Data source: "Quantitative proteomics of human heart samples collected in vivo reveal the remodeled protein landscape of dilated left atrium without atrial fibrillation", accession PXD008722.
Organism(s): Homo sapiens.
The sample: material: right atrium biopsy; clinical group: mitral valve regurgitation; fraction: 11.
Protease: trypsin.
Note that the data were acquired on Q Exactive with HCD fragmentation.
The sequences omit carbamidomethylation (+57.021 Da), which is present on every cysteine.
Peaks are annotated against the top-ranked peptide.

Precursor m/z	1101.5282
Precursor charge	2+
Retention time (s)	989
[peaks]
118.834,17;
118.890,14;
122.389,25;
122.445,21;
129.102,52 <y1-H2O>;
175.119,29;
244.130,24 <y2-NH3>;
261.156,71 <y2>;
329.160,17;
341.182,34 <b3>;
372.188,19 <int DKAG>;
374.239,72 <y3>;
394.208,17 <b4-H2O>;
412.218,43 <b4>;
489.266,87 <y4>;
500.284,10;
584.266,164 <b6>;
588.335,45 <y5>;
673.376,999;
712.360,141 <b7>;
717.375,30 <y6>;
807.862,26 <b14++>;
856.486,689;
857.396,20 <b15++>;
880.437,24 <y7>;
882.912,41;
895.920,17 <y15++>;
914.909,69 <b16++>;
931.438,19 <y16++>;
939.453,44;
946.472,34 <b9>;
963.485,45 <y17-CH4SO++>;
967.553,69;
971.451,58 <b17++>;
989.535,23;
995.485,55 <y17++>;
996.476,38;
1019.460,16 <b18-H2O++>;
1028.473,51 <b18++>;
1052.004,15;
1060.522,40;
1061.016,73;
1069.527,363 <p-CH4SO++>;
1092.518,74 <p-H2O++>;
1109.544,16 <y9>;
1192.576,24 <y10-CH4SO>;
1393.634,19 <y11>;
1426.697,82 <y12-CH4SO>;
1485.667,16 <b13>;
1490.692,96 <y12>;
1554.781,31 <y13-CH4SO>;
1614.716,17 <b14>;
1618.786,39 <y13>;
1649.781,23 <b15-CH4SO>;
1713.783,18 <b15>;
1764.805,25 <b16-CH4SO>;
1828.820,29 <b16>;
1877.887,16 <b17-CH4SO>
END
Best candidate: PDKAGDKPHM(+15.99)QTYEVDLNK (secure)
Bond coverage: 15 of 18
From protein: Succinate dehydrogenase [ubiquinone] iron-sulfur subunit, mitochondrial (SDHB, P21912)
Organism: Homo sapiens
Measured neutral mass: 2201.042 Da
Specificity: one end was not made by the enzyme